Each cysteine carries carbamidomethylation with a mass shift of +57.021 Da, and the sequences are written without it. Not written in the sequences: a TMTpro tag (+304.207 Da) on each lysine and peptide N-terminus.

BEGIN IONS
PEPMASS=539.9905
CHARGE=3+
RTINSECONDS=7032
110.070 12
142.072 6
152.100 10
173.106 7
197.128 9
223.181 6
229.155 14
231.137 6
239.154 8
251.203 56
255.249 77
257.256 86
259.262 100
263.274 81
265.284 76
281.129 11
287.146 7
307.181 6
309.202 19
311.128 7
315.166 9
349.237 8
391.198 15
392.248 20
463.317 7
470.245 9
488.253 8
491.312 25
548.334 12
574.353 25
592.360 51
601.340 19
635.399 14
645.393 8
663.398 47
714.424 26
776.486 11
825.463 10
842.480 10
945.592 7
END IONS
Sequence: SVTALQLLQANR
Confidence: 99%
Modifications: only the fixed ones; Calculated monoisotopic mass: 1616.9534 Da; Mass error: -2.3 ppm; Explained intensity: 31%; Cleavages seen: 8 of 11; Order not shown by the fragments: Q9-R12
Annotated peaks:
592.360 b3
663.398 b4
714.424 y6
574.353 b3-H2O
491.312 b2
392.248 b1
601.340 y5
635.399 a4
776.486 b5
842.480 y7
825.463 y7-NH3
470.245 y4-H2O
488.253 y4
645.393 b4-H2O
463.317 a2

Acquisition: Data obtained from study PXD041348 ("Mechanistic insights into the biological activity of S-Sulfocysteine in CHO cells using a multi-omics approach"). The material is from Cricetulus griseus. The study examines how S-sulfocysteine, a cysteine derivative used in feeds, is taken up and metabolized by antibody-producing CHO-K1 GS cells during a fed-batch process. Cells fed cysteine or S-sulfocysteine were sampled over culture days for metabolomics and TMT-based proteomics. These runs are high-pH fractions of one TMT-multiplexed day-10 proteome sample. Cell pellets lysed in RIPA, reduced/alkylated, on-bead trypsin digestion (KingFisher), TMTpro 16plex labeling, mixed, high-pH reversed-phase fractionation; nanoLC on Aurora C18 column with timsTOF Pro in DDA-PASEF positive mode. Conditions of this sample: run type: fraction series; strain: CHO-K1 GS; material: cells; extract: tryptic peptides, high pH reversed-phase fraction; fraction: fraction 4. Digestion of the proteins employed trypsin. The data come from timsTOF Pro.